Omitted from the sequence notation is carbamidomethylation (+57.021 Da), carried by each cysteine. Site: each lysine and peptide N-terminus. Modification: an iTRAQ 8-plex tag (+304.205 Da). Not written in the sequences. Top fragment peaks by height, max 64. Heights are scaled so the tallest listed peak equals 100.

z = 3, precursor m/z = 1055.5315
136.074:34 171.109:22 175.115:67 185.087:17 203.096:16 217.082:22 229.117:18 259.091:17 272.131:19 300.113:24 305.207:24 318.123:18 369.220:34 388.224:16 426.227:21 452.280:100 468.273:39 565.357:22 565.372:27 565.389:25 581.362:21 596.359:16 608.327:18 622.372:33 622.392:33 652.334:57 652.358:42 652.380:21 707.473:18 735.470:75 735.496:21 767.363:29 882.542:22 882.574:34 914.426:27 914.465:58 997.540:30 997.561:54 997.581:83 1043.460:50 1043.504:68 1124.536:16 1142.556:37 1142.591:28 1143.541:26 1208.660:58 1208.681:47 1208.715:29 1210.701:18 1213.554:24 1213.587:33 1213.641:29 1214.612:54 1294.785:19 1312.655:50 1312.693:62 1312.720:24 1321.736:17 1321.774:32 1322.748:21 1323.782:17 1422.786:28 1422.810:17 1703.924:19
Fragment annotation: y3 at 388.224, y5 at 652.334, y6 at 767.363, y7 at 914.426, y8 at 1043.460, y9 at 1142.556, y10 at 1213.587, y11 at 1312.655, b1 at 452.280, b2 at 565.372, b3 at 622.392, b4 at 735.470, b5 at 882.542, b6 at 997.561, b9 at 1208.660, b10 at 1321.736, b11 at 1422.786, y2-NH3 at 272.131, y9-H2O at 1124.536, a4 at 707.473, immonium Y at 136.074, b10+i at 1322.748
Possible sequences:
#1 FLGLFDGPGITTDTIVAVEFDTYVNR | near certain, 99%
Modifications: only the fixed ones | Calculated mass: 3163.6384 Da | Intensity explained: 39% | Bond coverage: 17 of 25 | Order not shown by the fragments: G7-G9, T12-I15, T22-Y23, V24-R26

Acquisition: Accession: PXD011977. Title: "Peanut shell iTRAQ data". The sample analysed here came from Arachis hypogaea. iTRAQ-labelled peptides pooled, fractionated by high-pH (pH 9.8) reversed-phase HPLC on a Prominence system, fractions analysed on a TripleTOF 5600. Conditions of this sample: run type: fraction series; material: shell; extract: high-pH reversed-phase peptide fraction; itraq channels: mixed treatment conditions. enzyme=trypsin. Data acquired on TripleTOF 5600.